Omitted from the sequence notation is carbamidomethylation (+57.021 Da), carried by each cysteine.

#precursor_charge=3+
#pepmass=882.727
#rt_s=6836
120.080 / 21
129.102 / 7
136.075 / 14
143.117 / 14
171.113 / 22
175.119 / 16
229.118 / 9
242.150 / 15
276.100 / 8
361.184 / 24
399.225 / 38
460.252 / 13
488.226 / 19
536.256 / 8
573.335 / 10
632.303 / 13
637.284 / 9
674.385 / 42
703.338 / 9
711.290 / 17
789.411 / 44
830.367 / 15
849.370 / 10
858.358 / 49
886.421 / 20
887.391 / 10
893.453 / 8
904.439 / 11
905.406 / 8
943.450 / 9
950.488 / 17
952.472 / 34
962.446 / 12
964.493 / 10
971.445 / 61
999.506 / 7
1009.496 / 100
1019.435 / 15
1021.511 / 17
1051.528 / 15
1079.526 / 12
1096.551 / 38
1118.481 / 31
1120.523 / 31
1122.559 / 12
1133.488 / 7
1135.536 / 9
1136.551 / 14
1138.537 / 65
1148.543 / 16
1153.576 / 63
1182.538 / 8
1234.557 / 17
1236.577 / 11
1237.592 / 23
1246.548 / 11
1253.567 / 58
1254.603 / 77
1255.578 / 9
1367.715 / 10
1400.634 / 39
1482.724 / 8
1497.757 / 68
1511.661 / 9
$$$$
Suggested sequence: LANCHDFIM[Oxidation]QFDEGYDTLVGER
Confidence: almost certain, 99%
Other possibilities: none
Chemical formula: C114H168N30O39S2
Calculated mass: 2645.1526 Da
Matched intensity: 54%
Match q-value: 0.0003
Precursor neutral mass: 2645.159 Da
Marked peaks:
| m/z | ion |
|---|---|
| 120.08 | imm. F |
| 136.08 | imm. Y |
| 175.12 | y1 |
| 276.10 | int. M[Oxidation]Q |
| 361.18 | y3 |
| 399.23 | int. LVGE |
| 460.25 | y4 |
| 536.26 | int. FIM[Oxidation]Q |
| 573.34 | y5 |
| 674.39 | y6 |
| 711.29 | b6 |
| 789.41 | y7 |
| 830.37 | a7 |
| 858.36 | b7 |
| 943.45 | a8 |
| 952.47 | y8 |
| 971.45 | b8 |
| 1009.50 | y9 |
| 1118.48 | b9 |
| 1120.52 | y10-H2O |
| 1138.54 | y10 |
| 1182.54 | b10-CH4SO |
| 1246.55 | b10 |
| 1253.57 | y11 |
| 1400.63 | y12 |
| 1511.66 | y13-NH3 |

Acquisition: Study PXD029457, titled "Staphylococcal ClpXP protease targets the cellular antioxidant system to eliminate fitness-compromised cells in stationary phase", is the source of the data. Biological source: Staphylococcus aureus. Proteolytic enzyme: trypsin. The instrument in this experiment was Orbitrap Fusion Lumos.